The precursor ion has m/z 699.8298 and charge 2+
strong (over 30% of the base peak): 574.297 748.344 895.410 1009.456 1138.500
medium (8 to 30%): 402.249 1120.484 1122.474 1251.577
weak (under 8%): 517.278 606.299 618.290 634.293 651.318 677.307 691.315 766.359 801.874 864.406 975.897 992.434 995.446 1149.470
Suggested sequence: FLENFC[Propionamide]GDQVR
Estimated confidence: 90%
Alternative assignments: -
Mods: propionamide on C6
Calculated monoisotopic mass: 1397.6398 Da
Precursor error: +3.8 ppm
Stretches of unproven order: Q9-R11
Matched peaks: 402.249 is y3 | 517.278 is y4 | 574.297 is y5 | 634.293 is b5-NH3 | 651.318 is b5 | 691.315 is precursor-NH3 2+ | 748.344 is y6 | 895.410 is y7 | 992.434 is y8-NH3 | 1009.456 is y8 | 1120.484 is y9-H2O | 1138.500 is y9 | 1251.577 is y10

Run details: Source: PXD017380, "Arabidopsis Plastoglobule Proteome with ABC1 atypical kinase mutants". The sample was sourced from Arabidopsis thaliana. Proteins were subjected to digestion with trypsin. Instrument of acquisition: Q Exactive.